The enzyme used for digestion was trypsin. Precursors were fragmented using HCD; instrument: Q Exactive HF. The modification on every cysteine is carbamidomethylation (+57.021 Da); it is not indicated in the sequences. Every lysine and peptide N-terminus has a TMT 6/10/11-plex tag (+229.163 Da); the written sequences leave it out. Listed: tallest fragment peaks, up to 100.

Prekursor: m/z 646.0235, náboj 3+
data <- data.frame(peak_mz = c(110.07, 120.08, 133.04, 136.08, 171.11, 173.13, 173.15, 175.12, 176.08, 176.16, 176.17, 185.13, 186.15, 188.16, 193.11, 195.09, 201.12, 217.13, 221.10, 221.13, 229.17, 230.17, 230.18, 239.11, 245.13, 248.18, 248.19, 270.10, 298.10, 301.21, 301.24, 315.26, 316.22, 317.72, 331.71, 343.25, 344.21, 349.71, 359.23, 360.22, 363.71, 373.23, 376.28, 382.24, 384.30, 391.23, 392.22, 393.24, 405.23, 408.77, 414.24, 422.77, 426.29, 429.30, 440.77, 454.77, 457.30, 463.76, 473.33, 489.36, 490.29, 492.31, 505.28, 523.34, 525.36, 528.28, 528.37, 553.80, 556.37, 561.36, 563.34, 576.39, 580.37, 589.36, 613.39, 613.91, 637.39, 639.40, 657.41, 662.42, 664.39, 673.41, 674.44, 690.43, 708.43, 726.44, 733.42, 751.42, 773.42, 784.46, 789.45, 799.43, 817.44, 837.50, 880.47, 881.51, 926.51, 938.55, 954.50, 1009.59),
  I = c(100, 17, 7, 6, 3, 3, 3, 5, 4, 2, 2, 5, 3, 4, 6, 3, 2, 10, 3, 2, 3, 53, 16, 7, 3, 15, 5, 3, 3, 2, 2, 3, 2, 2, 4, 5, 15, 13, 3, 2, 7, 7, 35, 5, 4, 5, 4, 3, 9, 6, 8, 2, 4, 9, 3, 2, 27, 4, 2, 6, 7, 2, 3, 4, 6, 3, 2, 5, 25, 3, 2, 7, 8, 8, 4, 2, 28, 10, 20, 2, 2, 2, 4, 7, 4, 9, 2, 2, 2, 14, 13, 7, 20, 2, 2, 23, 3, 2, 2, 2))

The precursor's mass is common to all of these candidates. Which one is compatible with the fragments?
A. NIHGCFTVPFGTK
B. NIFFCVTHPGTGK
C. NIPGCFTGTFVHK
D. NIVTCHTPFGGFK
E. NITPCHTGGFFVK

Choice D (NIVTCHTPFGGFK). Matched b and y ion counts: 3 for A, 5 for B, 3 for C, 13 for D and 3 for E.

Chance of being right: 99%
Fragment matches:
y1: 376.28
y2: 523.34
y3: 580.37
y4: 637.39
y5: 784.46
y6: 881.51
b1: 344.21
b2: 457.30
b3: 556.37
b4: 657.41
b5: 817.44
b6: 954.50
b7^2: 528.28
y3-NH3: 563.34
b4-H2O: 639.40
b5-H2O: 799.43
a1: 316.22
a2: 429.30
a3: 528.37
a5: 789.45
a6: 926.51
internal-VT-CO: 173.13
internal-VT: 201.12
internal-PF-CO: 217.13
internal-HT-H2O: 221.10
internal-HT: 239.11
internal-PF: 245.13
internal-CH-CO: 270.10
internal-CH: 298.10
imm(H): 110.07
imm(F): 120.08
imm(C(cam)): 133.04
whole tag: 230.17